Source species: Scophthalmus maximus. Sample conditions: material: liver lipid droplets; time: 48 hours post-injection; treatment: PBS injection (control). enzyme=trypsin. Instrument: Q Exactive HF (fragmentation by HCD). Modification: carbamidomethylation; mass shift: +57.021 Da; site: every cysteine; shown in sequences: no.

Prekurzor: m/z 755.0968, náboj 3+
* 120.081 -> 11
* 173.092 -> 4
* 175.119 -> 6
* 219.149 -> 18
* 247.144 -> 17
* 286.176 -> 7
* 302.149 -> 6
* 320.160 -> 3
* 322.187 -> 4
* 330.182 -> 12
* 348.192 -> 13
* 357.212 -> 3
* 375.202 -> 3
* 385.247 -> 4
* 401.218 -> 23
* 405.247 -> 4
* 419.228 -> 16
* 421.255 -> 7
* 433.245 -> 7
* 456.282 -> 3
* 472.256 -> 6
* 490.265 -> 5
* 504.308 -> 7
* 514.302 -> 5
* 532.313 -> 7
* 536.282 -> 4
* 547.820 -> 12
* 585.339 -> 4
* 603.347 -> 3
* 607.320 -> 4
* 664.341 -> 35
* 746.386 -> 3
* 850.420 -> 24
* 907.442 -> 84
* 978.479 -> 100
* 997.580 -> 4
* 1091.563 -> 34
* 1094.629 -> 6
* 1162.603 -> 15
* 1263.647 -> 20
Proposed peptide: VSGSVGLITLQNPPVNALSAAVR
Posterior probability: 0.60
Peak annotations:
* 120.081 -> 11 "unassigned"
* 173.092 -> 4 "unassigned"
* 175.119 -> 6 "y1"
* 219.149 -> 18 "unassigned"
* 247.144 -> 17 "unassigned"
* 286.176 -> 7 "unassigned"
* 302.149 -> 6 "unassigned"
* 320.160 -> 3 "unassigned"
* 322.187 -> 4 "unassigned"
* 330.182 -> 12 "unassigned"
* 348.192 -> 13 "unassigned"
* 357.212 -> 3 "unassigned"
* 375.202 -> 3 "unassigned"
* 385.247 -> 4 "unassigned"
* 401.218 -> 23 "unassigned"
* 405.247 -> 4 "unassigned"
* 419.228 -> 16 "unassigned"
* 421.255 -> 7 "unassigned"
* 433.245 -> 7 "unassigned"
* 456.282 -> 3 "unassigned"
* 472.256 -> 6 "unassigned"
* 490.265 -> 5 "unassigned"
* 504.308 -> 7 "unassigned"
* 514.302 -> 5 "unassigned"
* 532.313 -> 7 "unassigned"
* 536.282 -> 4 "unassigned"
* 547.820 -> 12 "y11²⁺"
* 585.339 -> 4 "unassigned"
* 603.347 -> 3 "unassigned"
* 607.320 -> 4 "unassigned"
* 664.341 -> 35 "unassigned"
* 746.386 -> 3 "unassigned"
* 850.420 -> 24 "unassigned"
* 907.442 -> 84 "unassigned"
* 978.479 -> 100 "unassigned"
* 997.580 -> 4 "y10"
* 1091.563 -> 34 "unassigned"
* 1094.629 -> 6 "y11"
* 1162.603 -> 15 "unassigned"
* 1263.647 -> 20 "unassigned"
Likely interfering peptide: VFTAIAGWGADVFR, 2+, precursor 755.40. Ions: 247.144 (b2), 322.187 (y2), 348.192 (b3), 419.228 (b4), 421.255 (y3), 532.313 (b5), 536.282 (y4), 603.347 (b6), 607.320 (y5), 664.341 (y6), 850.420 (y7), 907.442 (y8), 978.479 (y9), 1091.563 (y10), 1162.603 (y11), 1263.647 (y12)